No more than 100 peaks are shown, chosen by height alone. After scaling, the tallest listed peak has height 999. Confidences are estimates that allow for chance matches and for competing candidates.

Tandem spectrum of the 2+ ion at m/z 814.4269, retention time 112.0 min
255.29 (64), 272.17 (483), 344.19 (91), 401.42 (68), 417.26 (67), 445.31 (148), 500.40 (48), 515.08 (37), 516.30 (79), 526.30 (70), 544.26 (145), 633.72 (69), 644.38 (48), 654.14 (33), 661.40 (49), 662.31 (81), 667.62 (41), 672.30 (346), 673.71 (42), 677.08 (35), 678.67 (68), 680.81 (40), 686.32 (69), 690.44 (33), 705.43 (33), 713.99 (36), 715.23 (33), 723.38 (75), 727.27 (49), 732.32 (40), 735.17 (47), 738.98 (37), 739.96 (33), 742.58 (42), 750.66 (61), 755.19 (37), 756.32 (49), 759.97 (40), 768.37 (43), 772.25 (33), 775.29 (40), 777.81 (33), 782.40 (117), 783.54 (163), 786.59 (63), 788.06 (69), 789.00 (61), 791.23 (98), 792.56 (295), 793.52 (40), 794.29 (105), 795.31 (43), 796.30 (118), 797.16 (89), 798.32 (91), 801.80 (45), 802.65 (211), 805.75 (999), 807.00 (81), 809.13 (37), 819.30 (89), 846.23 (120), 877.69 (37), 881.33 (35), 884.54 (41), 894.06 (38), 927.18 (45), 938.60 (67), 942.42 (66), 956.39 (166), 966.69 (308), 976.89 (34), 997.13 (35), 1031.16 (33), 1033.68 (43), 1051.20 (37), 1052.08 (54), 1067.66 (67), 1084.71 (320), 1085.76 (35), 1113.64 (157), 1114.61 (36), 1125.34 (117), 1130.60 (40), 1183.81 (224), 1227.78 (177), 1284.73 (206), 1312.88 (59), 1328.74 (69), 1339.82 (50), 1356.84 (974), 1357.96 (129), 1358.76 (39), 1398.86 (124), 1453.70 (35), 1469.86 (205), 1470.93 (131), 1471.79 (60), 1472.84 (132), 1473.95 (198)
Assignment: (+229.16)-NTVQFFFNEPR, probability 99%
Calculated mass: 1626.8357 Da; Intensity explained: 56%; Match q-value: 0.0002; Organism: Paratrimastix pyriformis; Measured neutral mass: 1626.839 Da; Order not fixed by the main ion series: none
Fragment assignments: 272.17 (y2 +PR) | 401.42 (y3 +E) | 662.31 (y5 +FN) | 956.39 (y7 +FF) | 1084.71 (y8 +Q) | 1183.81 (y9 +V) | 1284.73 (y10 +T) | 344.19 (b1 +(+229.16)-N) | 445.31 (b2 +T) | 544.26 (b3 +V) | 672.30 (b4 +Q) | 819.30 (b5 +F) | 966.69 (b6 +F) | 1113.64 (b7 +F) | 1227.78 (b8 +N) | 1356.84 (b9 +E) | 1453.70 (b10 +P) | 255.29 (y2-NH3) | 792.56 (y6-NH3) | 1067.66 (y8-NH3) | 526.30 (b3-H2O) | 1339.82 (b9-NH3) | 417.26 (a2) | 516.30 (a3) | 805.75 (precursor-H2O^2) | 793.52 (y6-NH3 isotope) | 1085.76 (y8 isotope) | 1114.61 (b7 isotope) | 1357.96 (b9 isotope)

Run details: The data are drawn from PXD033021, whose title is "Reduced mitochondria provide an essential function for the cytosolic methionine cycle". The sample material stems from Paratrimastix pyriformis. Experimental condition: material: cells; tmt channels: differential centrifugation subcellular fractions (LOPIT). The protease used was trypsin. The spectra come from Orbitrap Fusion, and fragmentation was by CID. MS2 resolution: low (0.5 m/z tolerance).